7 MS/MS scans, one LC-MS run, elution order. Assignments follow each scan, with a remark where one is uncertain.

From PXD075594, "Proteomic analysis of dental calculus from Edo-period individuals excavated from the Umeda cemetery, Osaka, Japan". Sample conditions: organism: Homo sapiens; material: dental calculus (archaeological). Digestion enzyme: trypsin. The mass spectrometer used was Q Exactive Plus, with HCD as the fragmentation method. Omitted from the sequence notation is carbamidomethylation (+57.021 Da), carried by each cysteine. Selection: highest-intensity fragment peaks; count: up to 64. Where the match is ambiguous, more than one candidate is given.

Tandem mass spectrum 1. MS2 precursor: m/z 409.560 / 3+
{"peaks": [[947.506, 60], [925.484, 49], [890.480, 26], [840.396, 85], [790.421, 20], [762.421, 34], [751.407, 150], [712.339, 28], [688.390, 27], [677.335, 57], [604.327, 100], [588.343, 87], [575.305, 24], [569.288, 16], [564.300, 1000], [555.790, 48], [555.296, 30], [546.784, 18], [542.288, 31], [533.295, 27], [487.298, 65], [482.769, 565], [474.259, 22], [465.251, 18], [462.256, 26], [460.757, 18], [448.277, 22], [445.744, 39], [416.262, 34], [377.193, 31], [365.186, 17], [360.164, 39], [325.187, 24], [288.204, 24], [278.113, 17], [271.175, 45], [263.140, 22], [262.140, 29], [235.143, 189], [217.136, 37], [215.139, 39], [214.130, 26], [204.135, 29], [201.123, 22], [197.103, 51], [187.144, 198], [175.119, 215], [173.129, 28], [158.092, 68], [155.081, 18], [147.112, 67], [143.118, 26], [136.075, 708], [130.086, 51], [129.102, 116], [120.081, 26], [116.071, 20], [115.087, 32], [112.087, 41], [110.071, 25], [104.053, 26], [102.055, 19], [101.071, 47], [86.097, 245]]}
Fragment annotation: imm. L/I (86.097), imm. Q (101.071), imm. R-NH3 (112.087), imm. Y (136.075), y1-NH3 (158.092), y1 (175.119), internal GR (214.130), a2 (235.143), b2 (263.140), y2-NH3 (271.175), y2 (288.204), internal YGR (377.193), y3 (416.262), y7-NH3++ (445.744), y8-NH3++ (474.259), y8++ (482.769), y4 (487.298), y9-H2O++ (555.296), y9-NH3++ (555.790), y9++ (564.300), y5 (588.343), y6 (751.407), y7-NH3 (890.480), y8-NH3 (947.506)
First choice: VYGRYTAQIR
Certainty: 0.99
Formula: C55H87N17O15

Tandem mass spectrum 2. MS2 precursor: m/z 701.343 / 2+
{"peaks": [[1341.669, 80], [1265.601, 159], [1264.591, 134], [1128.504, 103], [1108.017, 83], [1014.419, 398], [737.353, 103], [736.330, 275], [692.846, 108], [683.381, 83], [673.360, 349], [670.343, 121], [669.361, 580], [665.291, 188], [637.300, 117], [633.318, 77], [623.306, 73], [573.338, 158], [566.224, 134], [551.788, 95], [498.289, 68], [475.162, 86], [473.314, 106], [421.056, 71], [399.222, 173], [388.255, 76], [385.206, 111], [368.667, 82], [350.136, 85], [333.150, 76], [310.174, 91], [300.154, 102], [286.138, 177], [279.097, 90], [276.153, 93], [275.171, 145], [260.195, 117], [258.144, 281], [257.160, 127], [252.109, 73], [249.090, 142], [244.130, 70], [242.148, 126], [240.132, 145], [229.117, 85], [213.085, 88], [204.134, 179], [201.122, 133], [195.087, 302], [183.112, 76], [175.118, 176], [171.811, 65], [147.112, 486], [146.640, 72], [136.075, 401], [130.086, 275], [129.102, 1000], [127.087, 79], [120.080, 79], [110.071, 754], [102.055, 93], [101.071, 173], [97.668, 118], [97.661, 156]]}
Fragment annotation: imm. Q (101.071), imm. E (102.055), imm. H (110.071), y1-H2O (129.102), y1-NH3 (130.086), imm. Y (136.075), y1 (147.112), b2 (195.087), b3 (252.109), y2-H2O (257.160), y2-NH3 (258.144), y2 (275.171), internal EVA (300.154), b7++ (333.150), b8++ (368.667), y3 (388.255), b6 (566.224), a7 (637.300), b7 (665.291), b8 (736.330), b10 (1014.419), y12 (1264.591), y12 isotope (1265.601)
First choice: HGGANEVAYDIQK
Certainty: 0.95
Formula: C60H92N18O21

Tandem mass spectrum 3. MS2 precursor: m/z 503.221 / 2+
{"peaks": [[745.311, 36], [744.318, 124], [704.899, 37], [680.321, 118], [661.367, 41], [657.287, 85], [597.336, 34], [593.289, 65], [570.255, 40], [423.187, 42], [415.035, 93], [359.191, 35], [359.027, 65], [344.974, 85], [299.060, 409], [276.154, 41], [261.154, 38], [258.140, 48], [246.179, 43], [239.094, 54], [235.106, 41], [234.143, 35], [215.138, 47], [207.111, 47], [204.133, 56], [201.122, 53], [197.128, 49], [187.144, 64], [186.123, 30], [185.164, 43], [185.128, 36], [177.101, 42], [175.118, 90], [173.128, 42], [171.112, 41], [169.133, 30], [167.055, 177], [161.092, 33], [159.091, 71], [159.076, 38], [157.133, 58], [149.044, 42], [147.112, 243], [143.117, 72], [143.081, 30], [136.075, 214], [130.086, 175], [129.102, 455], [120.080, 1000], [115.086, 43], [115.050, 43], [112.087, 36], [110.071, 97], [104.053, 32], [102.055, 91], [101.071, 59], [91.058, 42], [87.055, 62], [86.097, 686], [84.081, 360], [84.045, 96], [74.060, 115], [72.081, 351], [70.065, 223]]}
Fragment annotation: imm. E-H2O (84.045), imm. K-NH3 (84.081), a2 (87.055), imm. E (102.055), imm. M (104.053), b2 (115.050), imm. F (120.080), y1-H2O (129.102), y1-NH3 (130.086), y1 (147.112), y2-H2O (258.140), y2 (276.154), y3-CH4SO (359.191), y3 (423.187), y4 (570.255), y5-CH4SO (593.289), y5 (657.287), y6-CH4SO (680.321), y6 (744.318)
First choice: GGFSSFM[Oxidation]EK
Certainty: 0.98
Formula: C44H64N10O15S

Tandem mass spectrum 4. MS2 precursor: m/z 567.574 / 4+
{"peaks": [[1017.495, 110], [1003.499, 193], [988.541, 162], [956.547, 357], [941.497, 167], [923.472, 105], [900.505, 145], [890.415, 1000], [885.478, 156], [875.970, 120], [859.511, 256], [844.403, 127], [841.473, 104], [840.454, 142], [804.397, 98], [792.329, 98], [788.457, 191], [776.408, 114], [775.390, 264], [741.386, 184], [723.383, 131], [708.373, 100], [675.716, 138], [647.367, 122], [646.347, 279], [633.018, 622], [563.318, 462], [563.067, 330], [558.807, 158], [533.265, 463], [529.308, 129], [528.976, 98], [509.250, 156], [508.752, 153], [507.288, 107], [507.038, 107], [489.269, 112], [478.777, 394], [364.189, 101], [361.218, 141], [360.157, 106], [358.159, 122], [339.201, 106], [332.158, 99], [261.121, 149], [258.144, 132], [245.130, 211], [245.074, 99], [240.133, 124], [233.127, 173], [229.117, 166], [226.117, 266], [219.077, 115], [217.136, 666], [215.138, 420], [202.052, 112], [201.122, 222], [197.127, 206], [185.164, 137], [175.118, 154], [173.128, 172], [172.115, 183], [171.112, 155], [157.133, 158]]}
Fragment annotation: a2 (215.138), internal PAG (226.117), y9++ (478.777), y19++++ (507.038), y19++++ isotope (507.288), prec-H2O++++ (563.067), prec-NH3++++ (563.318), y18+++ (633.018), y19+++ (675.716), y7 (788.457), y17++ (900.505), y9 (956.547)
First choice: EIKPSESRVALTPAGVRELSK
Certainty: 0.85
Formula: C98H171N29O32

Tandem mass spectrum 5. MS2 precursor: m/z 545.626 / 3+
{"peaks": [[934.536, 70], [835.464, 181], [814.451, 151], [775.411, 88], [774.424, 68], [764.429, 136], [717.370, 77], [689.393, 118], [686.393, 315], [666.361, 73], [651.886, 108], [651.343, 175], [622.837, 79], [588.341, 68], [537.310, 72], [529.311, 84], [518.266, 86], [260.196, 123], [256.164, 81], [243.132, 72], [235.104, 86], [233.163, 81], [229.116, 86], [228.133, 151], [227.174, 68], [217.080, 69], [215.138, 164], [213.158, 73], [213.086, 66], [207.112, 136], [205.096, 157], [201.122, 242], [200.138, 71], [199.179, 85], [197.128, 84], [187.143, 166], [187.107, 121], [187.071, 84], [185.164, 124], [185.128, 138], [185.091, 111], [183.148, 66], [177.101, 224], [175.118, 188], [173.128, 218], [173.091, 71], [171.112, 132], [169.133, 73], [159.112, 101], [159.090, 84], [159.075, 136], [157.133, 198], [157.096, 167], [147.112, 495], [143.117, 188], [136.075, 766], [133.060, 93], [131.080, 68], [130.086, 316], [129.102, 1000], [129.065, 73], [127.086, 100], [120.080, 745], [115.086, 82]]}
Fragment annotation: imm. F (120.080), y1-H2O (129.102), y1-NH3 (130.086), y1 (147.112), a2 (177.101), b2 (205.096), y11++ (622.837), y12++ (666.361), y6 (686.393), y7 (814.451)
First choice: GFVSPSFVQPGTQRK
Certainty: 0.85
Formula: C74H115N21O21

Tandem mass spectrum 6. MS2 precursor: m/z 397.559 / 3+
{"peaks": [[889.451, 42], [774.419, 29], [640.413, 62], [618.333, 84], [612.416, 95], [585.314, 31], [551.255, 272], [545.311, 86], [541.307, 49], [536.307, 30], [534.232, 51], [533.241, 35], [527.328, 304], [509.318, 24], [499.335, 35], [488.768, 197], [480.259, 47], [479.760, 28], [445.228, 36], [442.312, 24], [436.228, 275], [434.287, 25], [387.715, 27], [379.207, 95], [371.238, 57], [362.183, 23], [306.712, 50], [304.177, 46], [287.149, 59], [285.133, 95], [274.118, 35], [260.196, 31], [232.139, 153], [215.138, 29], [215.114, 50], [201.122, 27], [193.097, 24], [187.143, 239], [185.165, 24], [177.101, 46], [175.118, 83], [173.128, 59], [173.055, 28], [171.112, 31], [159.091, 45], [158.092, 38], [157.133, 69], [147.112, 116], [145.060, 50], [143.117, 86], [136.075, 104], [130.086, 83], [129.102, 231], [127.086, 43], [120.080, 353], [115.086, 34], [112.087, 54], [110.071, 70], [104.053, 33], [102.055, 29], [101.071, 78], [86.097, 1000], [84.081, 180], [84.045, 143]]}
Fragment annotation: -
First choice: none found

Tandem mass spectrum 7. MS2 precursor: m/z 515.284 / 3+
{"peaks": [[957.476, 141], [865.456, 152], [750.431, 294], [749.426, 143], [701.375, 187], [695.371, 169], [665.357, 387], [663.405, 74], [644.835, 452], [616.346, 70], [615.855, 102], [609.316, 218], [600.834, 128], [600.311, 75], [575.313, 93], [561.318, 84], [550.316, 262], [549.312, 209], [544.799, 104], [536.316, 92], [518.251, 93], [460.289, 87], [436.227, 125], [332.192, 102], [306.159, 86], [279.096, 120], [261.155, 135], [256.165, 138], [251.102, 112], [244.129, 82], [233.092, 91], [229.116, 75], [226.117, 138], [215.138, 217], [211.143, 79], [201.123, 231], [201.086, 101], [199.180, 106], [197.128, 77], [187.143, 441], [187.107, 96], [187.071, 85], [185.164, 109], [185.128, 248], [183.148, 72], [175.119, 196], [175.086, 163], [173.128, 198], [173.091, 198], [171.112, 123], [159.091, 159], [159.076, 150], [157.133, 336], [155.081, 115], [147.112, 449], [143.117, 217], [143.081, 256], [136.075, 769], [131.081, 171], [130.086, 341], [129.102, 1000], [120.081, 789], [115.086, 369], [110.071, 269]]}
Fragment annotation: a2 (115.086), y1-H2O (129.102), y1-NH3 (130.086), y2++ (131.081), b2 (143.081), y1 (147.112), y2-NH3 (244.129), b3 (256.165), y2 (261.155), y3 (332.192), y5 (518.251), y10++ (544.799), y11-H2O++ (600.311), y11++ (609.316), y12++ (644.835), y13++ (701.375)
First choice: AALAEAMRLVGEANK
Certainty: 0.85
Formula: C65H114N20O21S